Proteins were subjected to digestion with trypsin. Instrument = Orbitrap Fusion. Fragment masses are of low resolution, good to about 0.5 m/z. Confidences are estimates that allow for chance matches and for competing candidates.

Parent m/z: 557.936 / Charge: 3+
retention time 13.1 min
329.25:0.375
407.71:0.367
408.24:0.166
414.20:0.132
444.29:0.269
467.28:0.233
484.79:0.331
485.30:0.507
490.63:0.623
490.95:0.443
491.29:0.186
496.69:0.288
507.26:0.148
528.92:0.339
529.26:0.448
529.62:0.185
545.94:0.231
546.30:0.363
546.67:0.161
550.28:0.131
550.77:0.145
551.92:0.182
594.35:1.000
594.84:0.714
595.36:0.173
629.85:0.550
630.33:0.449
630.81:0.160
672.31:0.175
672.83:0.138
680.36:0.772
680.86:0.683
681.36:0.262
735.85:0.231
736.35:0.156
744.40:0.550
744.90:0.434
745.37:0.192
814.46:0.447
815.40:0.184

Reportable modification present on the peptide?
Nope.

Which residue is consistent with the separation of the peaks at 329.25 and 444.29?
The difference is 115.04, which corresponds to aspartate (D), residue mass 115.03.

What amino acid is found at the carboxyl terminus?
Arginine, i.e. R.

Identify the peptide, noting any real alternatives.
1) SPQTASSAKPGESDGPR (firm)

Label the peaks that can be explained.
- 329.25: y3
- 407.71: y8^2
- 414.20: b4
- 444.29: y4
- 467.28: b5-18
- 485.30: b5
- 529.26: y16^3
- 550.77: y11^2
- 594.35: y12^2
- 629.85: y13^2
- 672.31: b14^2
- 680.36: y14^2
- 744.40: y15^2
- 814.46: y8
- 815.40: y8+i